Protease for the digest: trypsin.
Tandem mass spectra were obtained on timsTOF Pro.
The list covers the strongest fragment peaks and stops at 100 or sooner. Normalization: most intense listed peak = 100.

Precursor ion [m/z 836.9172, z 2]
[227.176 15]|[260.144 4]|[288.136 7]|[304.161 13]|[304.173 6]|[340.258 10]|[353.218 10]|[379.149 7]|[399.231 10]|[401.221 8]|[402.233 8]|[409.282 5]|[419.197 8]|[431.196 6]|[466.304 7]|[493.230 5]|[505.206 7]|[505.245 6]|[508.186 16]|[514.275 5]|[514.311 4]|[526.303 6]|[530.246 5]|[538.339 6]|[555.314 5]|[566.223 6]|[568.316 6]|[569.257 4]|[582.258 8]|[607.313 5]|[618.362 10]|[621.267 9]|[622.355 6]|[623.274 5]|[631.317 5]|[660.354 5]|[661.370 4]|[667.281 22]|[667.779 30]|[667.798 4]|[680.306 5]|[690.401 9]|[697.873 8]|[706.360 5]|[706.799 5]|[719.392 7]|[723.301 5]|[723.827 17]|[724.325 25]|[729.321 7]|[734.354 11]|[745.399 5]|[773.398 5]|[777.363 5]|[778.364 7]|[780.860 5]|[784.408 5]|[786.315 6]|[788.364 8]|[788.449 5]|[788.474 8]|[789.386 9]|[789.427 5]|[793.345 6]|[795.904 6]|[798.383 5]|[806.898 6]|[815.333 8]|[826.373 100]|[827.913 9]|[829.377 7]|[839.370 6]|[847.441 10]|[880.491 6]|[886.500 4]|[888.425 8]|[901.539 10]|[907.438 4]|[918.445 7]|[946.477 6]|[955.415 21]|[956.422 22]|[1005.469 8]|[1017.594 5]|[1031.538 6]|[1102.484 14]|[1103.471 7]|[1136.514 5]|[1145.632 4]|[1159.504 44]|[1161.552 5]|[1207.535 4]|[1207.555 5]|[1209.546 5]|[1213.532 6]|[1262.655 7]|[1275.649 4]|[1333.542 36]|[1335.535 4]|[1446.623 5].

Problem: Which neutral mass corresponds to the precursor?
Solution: M = (m/z − 1.00728) × 2 = 1671.820 Da.

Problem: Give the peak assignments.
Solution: y2 +ER at 304.161, y4 +YD at 582.258, y5 +F at 729.321, y6 +P at 826.373, y7 +E at 955.415, y8 +F at 1102.484, y9 +G at 1159.504, y10 +C(pam) at 1333.542, y10(2+) at 667.281, y11 +L at 1446.623, y11(2+) at 723.827, b2 +IL at 227.176, b3 +L at 340.258, b4 +C(pam) at 514.311, b7 +GFE at 847.441, LLC(pam) internal at 401.221, GFEP internal at 431.196, C(pam)GFE internal at 508.186, y10(2+) iso1 at 667.779, y11(2+) iso1 at 724.325, y7 iso1 at 956.422

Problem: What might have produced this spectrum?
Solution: ILLC(pam)GFEPFYDER, 0.90